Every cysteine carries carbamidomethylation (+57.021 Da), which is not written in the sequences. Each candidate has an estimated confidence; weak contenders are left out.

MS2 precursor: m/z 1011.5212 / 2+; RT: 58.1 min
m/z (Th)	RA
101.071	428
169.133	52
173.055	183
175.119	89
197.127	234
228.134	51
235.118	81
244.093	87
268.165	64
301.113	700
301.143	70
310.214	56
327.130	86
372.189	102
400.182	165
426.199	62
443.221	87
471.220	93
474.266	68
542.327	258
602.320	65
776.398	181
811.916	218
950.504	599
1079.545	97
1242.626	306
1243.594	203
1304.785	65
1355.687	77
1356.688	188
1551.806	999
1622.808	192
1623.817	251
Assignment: GDQVAPVLYQ[Deamidated]PHLEALDR - confident
Formula: C90H140N24O29; Precursor error: +3.0 ppm; Intensity explained: 68%; Backbone bonds with an ion: 9 of 17; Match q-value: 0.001; Precursor neutral mass: 2021.028 Da; Order taken from the database: G1-D2, P6-V7, L8-Y9, P11-E14, A15-D17
Fragment matches:
* 101.071 = imm Q
* 169.133 = internal-PV-28
* 173.055 = b2
* 175.119 = y1
* 197.127 = internal-PV
* 228.134 = internal-QV
* 235.118 = internal-PH
* 244.093 = internal-DQ
* 268.165 = internal-VAP
* 301.113 = b3
* 310.214 = internal-PVL
* 372.189 = a4
* 400.182 = b4
* 443.221 = a5
* 471.220 = b5
* 474.266 = y4
* 602.320 = internal-PVLYQ[Deamidated]
* 950.504 = y8
* 1079.545 = y9
* 1355.687 = y11
* 1551.806 = y13

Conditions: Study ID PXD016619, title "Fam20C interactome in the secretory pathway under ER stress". This sample is of Homo sapiens origin. Recorded for this sample: strain: HepG2; material: cells; genotype: FLAG-tagged Fam20C overexpression; extract: anti-FLAG immunoprecipitation, in-gel digest. enzyme=trypsin. The measurements used Q Exactive as the mass spectrometer and HCD for fragmentation.